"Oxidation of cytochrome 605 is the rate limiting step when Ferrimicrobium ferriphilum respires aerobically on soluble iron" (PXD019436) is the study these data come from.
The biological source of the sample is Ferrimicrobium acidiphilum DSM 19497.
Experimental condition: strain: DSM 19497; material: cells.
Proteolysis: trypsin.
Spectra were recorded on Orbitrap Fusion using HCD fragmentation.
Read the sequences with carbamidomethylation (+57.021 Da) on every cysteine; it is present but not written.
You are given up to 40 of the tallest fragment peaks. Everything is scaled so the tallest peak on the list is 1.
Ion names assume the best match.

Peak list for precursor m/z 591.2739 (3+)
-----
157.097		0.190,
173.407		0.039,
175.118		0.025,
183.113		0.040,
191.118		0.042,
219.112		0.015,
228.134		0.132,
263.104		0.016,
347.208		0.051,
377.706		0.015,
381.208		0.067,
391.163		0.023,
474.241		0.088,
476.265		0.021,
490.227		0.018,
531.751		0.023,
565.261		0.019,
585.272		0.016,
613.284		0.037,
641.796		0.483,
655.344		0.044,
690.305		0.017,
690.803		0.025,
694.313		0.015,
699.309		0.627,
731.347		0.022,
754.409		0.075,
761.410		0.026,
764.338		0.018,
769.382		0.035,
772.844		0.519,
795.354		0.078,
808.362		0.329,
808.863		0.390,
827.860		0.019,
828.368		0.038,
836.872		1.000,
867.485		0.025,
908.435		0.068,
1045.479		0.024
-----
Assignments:
175.118 → y1
476.265 → y4
761.410 → y6
381.208 → y6++
474.241 → y8++
531.751 → y9++
613.284 → y10++
641.796 → y11++
699.309 → y12++
772.844 → y13++
808.362 → y14++
836.872 → y15++
157.097 → b2
228.134 → b3
490.227 → b5
1045.479 → y9-NH3
690.305 → y12-H2O++
827.860 → y15-H2O++
585.272 → prec-H2O+++
191.118 → int(AF-CO)
219.112 → int(AF)
263.104 → int(FD)
391.163 → int(GAFD)
690.803 → y12-H2O++ isotope
808.863 → y14++ isotope
828.368 → y15-H2O++ isotope
Candidates, best first:
* VGAFDGYDADREGMLR (99%)
Modified residues: none; Chemical formula: C75H114N22O26S; Monoisotopic mass: 1770.7995 Da; Precursor mass error: +0.2 ppm; Share of listed intensity explained: 89%; Protein's organism: Ferrimicrobium acidiphilum; Precursor neutral mass: 1770.800 Da; Order not shown by the fragments: A9-D10, R11-E12, G13-L15